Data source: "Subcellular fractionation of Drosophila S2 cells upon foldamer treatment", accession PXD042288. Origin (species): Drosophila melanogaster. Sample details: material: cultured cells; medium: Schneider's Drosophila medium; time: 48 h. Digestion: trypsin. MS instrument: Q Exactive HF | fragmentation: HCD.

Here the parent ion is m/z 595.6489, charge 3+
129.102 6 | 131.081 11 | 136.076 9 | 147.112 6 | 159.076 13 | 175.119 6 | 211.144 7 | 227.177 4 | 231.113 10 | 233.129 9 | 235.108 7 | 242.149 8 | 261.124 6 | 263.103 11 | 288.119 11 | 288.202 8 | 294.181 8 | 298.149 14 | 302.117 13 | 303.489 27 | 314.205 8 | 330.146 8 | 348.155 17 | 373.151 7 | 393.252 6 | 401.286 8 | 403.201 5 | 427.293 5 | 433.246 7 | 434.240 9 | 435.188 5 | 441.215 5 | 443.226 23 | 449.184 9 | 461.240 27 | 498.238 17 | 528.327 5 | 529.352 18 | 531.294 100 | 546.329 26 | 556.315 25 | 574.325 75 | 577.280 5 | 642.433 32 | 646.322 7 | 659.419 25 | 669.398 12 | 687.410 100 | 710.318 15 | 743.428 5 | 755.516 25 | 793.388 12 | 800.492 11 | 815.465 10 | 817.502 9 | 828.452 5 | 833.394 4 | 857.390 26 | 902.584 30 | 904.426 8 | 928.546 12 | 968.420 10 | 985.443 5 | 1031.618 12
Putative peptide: IPYSLLLQFDPGM(+15.99)FK (confidence 0.99)
PTMs: oxidation on M13
Elemental formula: C86H129N17O22S
Precursor error: +1.7 ppm
Matched intensity: 69%
Backbone bonds with an ion: 12 of 14
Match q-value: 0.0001
Protein: SD04017p (Dmel\CG1902, Q7K1M4)
Position in protein: 166-180
Protein's organism: Drosophila melanogaster
Observed mass: 1783.925 Da
Order not fixed by the main ion series: I1-P2, Y3-S4
Explained peaks:
y1-H2O: 129.102
immonium Y: 136.076
y1: 147.112
b2: 211.144
internal LL: 227.177
internal PY-CO: 233.129
internal FD-CO: 235.108
internal LQ: 242.149
internal PY: 261.124
internal FD: 263.103
y2: 294.181
y5^2+: 298.149
internal PGM(+15.99): 302.117
internal SLL: 314.205
internal PYS-H2O: 330.146
internal PYS: 348.155
internal SLLL: 427.293
a4: 433.246
y4-CH4SO: 434.240
y3: 441.215
b4-H2O: 443.226
internal PGM(+15.99)F: 449.184
b4: 461.240
y4: 498.238
y5-CH4SO: 531.294
a5: 546.329
b5-H2O: 556.315
b5: 574.325
y6-CH4SO: 646.322
b6-H2O: 669.398
b6: 687.410
y6: 710.318
y7-CH4SO: 793.388
b7: 800.492
y7: 857.390
b8: 928.546
y8-NH3: 968.420
y8: 985.443
Likely interfering peptide: SAEFLLQLLR, 2+, precursor 595.35. Ions: b2 159.076, y1 175.119, b3 288.119, y2 288.202, y3 401.286, b4 435.188, y5 642.433, y6 755.516, y7 902.584, y8 1031.618